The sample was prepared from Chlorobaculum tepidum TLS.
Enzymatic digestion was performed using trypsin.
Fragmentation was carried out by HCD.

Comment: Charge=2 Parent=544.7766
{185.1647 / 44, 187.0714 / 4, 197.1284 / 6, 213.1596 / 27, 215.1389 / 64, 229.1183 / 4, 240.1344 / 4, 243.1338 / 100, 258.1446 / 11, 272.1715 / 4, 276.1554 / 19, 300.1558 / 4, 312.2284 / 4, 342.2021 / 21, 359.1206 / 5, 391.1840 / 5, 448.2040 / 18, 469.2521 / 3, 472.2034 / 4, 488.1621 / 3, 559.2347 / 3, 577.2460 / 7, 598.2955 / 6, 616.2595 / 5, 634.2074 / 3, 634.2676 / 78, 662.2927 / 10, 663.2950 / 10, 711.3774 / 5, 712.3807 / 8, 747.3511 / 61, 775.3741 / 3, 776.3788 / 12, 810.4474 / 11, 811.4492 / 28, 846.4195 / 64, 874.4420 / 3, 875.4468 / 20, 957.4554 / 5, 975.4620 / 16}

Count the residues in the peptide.
Residues: 10.

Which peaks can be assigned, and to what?
243.1338 -> b2, 634.2676 -> y6, 846.4195 -> y8, 215.1389 -> a2, 747.3511 -> y7, 342.2021 -> b3, 276.1554 -> y2, 448.2040 -> y4, 975.4620 -> y9, 258.1446 -> y2-H2O, 577.2460 -> y5, 957.4554 -> y9-H2O, 616.2595 -> y6-H2O, 391.1840 -> y3, 359.1206 -> internal GEGD, 300.1558 -> internal LGE, 229.1183 -> internal EV, 187.0714 -> internal GE, 559.2347 -> y5-H2O

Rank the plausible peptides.
1) LEVLGEGDEK [high, 99%]
Probable second peptide in the scan: IVVIEM[+15.9949]NPR/2 at m/z 543.80, with 213.1596 -> b2, 272.1715 -> y2, 312.2284 -> b3, 662.2927 -> y5, 775.3741 -> y6, 874.4420 -> y7